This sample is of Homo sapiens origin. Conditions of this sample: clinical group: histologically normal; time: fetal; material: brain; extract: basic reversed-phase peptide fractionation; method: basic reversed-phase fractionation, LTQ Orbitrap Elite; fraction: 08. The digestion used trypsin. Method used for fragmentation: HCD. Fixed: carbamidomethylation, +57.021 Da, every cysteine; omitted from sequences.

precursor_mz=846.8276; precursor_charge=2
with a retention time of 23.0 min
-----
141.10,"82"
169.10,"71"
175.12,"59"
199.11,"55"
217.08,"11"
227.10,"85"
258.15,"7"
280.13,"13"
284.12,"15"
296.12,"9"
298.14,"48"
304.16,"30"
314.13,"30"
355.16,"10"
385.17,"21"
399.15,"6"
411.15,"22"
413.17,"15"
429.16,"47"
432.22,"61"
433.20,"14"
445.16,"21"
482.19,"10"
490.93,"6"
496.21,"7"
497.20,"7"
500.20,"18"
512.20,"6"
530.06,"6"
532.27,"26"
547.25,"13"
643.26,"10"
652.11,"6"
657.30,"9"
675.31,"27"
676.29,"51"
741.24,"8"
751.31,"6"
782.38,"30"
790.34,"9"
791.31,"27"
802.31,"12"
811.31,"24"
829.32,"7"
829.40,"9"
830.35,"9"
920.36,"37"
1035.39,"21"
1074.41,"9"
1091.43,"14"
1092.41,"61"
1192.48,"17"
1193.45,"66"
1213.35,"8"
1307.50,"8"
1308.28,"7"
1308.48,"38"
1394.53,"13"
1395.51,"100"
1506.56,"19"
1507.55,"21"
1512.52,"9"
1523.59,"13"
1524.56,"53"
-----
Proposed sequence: APESDTGDEDQ(deam)DQER (90%) or APESDTGDEDQDQ(deam)ER (10%)
Modifications: deamidation on Q11
Order not shown by the fragments: none
Labelled peaks (first sequence):
-----
141.10,"82" a2
169.10,"71" b2
175.12,"59" y1
199.11,"55" int(PE-CO)
217.08,"11" int(ES)
227.10,"85" int(PE)
258.15,"7" unknown
280.13,"13" b3-H2O
284.12,"15" unknown
296.12,"9" int(PES-H2O)
298.14,"48" b3
304.16,"30" y2
314.13,"30" int(PES)
355.16,"10" unknown
385.17,"21" b4
399.15,"6" unknown
411.15,"22" unknown
413.17,"15" unknown
429.16,"47" int(PESD)
432.22,"61" y3
433.20,"14" unknown
445.16,"21" unknown
482.19,"10" b5-H2O
490.93,"6" unknown
496.21,"7" unknown
497.20,"7" unknown
500.20,"18" b5
512.20,"6" unknown
530.06,"6" unknown
532.27,"26" unknown
547.25,"13" y4
643.26,"10" unknown
652.11,"6" unknown
657.30,"9" unknown
675.31,"27" unknown
676.29,"51" y5
741.24,"8" unknown
751.31,"6" unknown
782.38,"30" unknown
790.34,"9" unknown
791.31,"27" y6
802.31,"12" y14-H2O(2+)
811.31,"24" y14(2+)
829.32,"7" unknown
829.40,"9" unknown
830.35,"9" unknown
920.36,"37" y7
1035.39,"21" y8
1074.41,"9" y9-H2O
1091.43,"14" unknown
1092.41,"61" y9
1192.48,"17" unknown
1193.45,"66" y10
1213.35,"8" unknown
1307.50,"8" unknown
1308.28,"7" unknown
1308.48,"38" y11
1394.53,"13" unknown
1395.51,"100" y12
1506.56,"19" y13-H2O
1507.55,"21" y13-H2O isotope
1512.52,"9" unknown
1523.59,"13" unknown
1524.56,"53" y13
-----